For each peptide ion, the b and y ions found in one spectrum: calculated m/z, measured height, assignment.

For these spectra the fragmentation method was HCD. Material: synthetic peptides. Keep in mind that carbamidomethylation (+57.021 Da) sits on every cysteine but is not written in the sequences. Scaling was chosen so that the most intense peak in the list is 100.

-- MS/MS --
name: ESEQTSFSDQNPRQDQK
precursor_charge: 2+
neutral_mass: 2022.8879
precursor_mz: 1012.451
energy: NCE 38
mass	Abundance	Annotation
217.082	34	b2
275.171	17	y2
346.124	16	b3
518.257	20	y4
771.411	100	y6
885.454	52	y7
1013.512	100	y8
1128.539	24	y9
1215.571	71	y10
1362.640	33	y11
1449.672	39	y12
1550.719	17	y13

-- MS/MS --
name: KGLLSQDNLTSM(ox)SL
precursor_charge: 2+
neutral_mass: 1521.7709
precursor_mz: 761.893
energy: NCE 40
mass	Abundance	Annotation
132.102	39	y1
186.124	11	b2
219.134	63	y2
299.208	38	b3
366.169	26	y3
412.292	77	b4
428.730	9	b8++
453.201	13	y4
485.272	14	b9++
499.324	19	b5
627.382	24	b6
742.409	50	b7
856.452	100	b8
969.536	45	b9
1070.584	13	b10

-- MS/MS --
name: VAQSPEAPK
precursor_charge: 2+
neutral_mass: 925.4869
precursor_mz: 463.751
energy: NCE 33
mass	Abundance	Annotation
147.113	36	y1
171.113	52	b2
244.166	92	y2
271.153	28	y5++
299.171	12	b3
315.203	43	y3
386.203	4	b4
414.217	5	y8++
444.245	10	y4
541.298	96	y5
612.299	5	b6
628.330	100	y6
756.389	52	y7
827.426	61	y8

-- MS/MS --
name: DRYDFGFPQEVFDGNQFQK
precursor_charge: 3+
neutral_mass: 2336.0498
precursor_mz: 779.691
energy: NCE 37
mass	Abundance	Annotation
147.113	10	y1
272.135	8	b2
275.171	9	y2
377.661	1	b6++
422.240	19	y3
435.199	6	b3
451.196	4	b7++
550.226	40	b4
628.273	2	b10++
664.341	2	y5
697.294	9	b5
721.363	25	y6
754.315	51	b6
836.390	19	y7
901.384	100	b7
983.458	27	y8
998.437	2	b8
1082.526	8	y9
1126.495	9	b9
1211.569	7	y10
1255.538	17	b10
1354.606	1	b11

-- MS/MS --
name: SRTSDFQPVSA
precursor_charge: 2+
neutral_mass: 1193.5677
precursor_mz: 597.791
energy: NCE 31
mass	Abundance	Annotation
177.087	24	y2
244.140	1	b2
347.661	6	b6++
373.208	24	y4
411.691	18	b7++
460.217	14	b8++
509.751	2	b9++
547.247	13	b5
553.267	3	b10++
694.315	12	b6
822.374	100	b7
1018.495	16	b9